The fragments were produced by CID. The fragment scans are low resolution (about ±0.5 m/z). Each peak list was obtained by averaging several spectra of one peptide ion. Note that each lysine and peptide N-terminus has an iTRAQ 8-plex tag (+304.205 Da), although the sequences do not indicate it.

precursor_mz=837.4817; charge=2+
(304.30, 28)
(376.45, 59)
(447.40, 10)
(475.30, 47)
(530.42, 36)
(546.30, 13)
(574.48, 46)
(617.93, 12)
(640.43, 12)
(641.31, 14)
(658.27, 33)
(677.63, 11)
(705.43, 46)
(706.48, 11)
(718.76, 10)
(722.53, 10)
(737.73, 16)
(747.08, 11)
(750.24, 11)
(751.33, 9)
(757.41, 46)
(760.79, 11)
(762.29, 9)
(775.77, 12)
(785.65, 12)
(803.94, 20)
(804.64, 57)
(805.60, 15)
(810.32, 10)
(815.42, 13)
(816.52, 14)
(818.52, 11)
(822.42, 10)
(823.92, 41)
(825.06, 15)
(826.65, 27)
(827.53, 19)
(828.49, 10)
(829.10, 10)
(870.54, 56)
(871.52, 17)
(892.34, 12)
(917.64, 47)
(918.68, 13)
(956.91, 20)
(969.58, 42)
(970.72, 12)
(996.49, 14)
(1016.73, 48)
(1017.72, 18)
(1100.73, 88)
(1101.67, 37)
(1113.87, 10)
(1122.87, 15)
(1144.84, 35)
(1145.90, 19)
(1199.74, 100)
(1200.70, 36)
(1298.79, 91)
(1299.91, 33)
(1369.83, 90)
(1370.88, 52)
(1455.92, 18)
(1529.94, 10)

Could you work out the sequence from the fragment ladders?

Precursor record: m/z 837.4817 | charge 2+ | neutral mass 1672.949 Da.

y series from the C-terminal end, starting value H2O + H+ (19.018):
y2 304.30: +285.28 = perhaps E + R, or V + W (order unknown)
y4 530.42: +226.12 = perhaps E + P, or L/I + L/I (order unknown)
y5 658.27: +127.85 = Q
y6 757.41: +99.14 = V
y7 870.54: +113.13 = L/I
y8 969.58: +99.04 = V
y9 1100.73: +131.15 = M
y10 1199.74: +99.01 = V
y11 1298.79: +99.05 = V
Delta mass, final y ion to intact peptide (MH+): 375.17 = A with the terminal +304.21

With a proton (1.007) as the starting point, the b ladder from the N-terminus reads:
b1 376.45: +375.44 = A with the terminal +304.21
b2 475.30: +98.85 = V
b3 574.48: +99.18 = V
b4 705.43: +130.95 = M
b5 804.64: +99.21 = V
b6 917.64: +113.00 = L/I
b7 1016.73: +99.09 = V
b8 1144.84: +128.11 = Q

Reading, N- to C-terminus: AVVMVLVQ(226.12 Da)(285.28 Da) (unresolved stretches are given as masses). L = Leu or Ile.

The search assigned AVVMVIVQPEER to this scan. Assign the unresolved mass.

226.12 = PE (calculated 226.095)
285.28 = ER (calculated 285.144)
Calculated mass 1672.949 Da; observed 1672.949 Da.

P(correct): 99%
Assignments: y2+ (304.30), b1+ (376.45), a2+ (447.40), b2+ (475.30), y4+ (530.42), a3+ (546.30), b3+ (574.48), y5-H2O+ (640.43), y5-NH3+ or y11-H2O++ (641.31), y5+ (658.27), a4+ (677.63), b4+ (705.43), b4+ iso1 (706.48), y6+ (757.41), b5+ (804.64), b5+ iso1 (805.60), y7+ (870.54), y7+ iso1 (871.52), b6+ (917.64), b6+ iso1 (918.68), y8+ (969.58), y8+ iso1 (970.72), b7+ (1016.73), b7+ iso1 (1017.72), y9+ (1100.73), y9+ iso1 (1101.67), b8+ (1144.84), b8+ iso1 (1145.90), y10+ (1199.74), y10+ iso1 (1200.70), y11+ (1298.79), y11+ iso1 (1299.91)